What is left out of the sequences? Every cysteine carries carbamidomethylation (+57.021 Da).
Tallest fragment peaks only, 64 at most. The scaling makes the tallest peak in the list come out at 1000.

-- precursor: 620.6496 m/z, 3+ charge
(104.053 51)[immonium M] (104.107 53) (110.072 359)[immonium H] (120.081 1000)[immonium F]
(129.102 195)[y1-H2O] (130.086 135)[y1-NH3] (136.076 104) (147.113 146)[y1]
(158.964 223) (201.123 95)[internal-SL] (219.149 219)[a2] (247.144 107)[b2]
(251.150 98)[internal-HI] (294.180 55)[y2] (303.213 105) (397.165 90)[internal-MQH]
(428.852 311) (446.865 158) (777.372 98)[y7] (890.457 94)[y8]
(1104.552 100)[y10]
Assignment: VFMQHIDVLEN[-17.0265]SLGFK
Estimated confidence: 35%
Other possibilities: something unlisted, probability 65%

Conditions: Species of origin: Rattus norvegicus. The study defines the protein composition of scent marks deposited by female rats and compares it with voided urine and clitoral gland extracts to identify the tissue origin of scent proteins. Samples come from Brown Norway and Wistar Han laboratory females and from wild-caught females, and were analysed by label-free quantitative proteomics. Sample conditions: method: nanoLC-MS/MS, data-dependent acquisition, label-free. Proteins were proteolysed with trypsin.